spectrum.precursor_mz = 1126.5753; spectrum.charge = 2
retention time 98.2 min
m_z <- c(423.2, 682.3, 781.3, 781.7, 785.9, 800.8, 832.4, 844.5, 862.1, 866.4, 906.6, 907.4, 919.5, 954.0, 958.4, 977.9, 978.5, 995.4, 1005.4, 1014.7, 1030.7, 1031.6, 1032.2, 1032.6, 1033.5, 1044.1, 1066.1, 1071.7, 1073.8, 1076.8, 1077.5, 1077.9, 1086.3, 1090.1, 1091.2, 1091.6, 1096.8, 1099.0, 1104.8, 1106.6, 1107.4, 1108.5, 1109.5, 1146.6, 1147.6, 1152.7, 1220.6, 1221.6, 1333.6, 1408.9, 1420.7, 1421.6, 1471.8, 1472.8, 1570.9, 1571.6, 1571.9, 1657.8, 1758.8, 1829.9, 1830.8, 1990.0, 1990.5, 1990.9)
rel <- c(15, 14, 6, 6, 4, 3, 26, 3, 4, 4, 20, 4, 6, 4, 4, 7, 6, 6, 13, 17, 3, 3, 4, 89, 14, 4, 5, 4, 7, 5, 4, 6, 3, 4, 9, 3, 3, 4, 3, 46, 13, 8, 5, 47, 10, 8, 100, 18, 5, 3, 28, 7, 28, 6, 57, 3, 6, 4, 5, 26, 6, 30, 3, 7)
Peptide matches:
1. [TMTpro]-VDEALSLNPDIVSTAC[Carbamidomethyl]PF 99%
Modified residues: a TMTpro tag on the N-terminus and carbamidomethylation on C16
Elemental formula: C93[13C]7H159N21[15N]2O33S
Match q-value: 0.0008
Matched peaks:
y3: 423.2
y6: 682.3
y7: 781.3
y10: 1106.6
y11: 1220.6
y12: 1333.6
y13: 1420.7
b5: 832.4
b6: 919.5
b7: 1032.6
b8: 1146.6
b11: 1471.8
b12: 1570.9
b13: 1657.8
b14: 1758.8
b15: 1829.9
b16: 1990.0
b7-H2O: 1014.7
b7+i: 1033.5
y10+i: 1107.4
b8+i: 1147.6
y11+i: 1221.6
y13+i: 1421.6
b11+i: 1472.8

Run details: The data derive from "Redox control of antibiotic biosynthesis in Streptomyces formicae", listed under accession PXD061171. Organism of origin: Streptomyces formicae. The sample: material: whole-cell biomass; medium: SFM agar; time: 5 days growth. Protein cleavage by trypsin. These are CID spectra acquired on Orbitrap Eclipse. Low-resolution MS/MS; allow 0.5 m/z on fragment masses.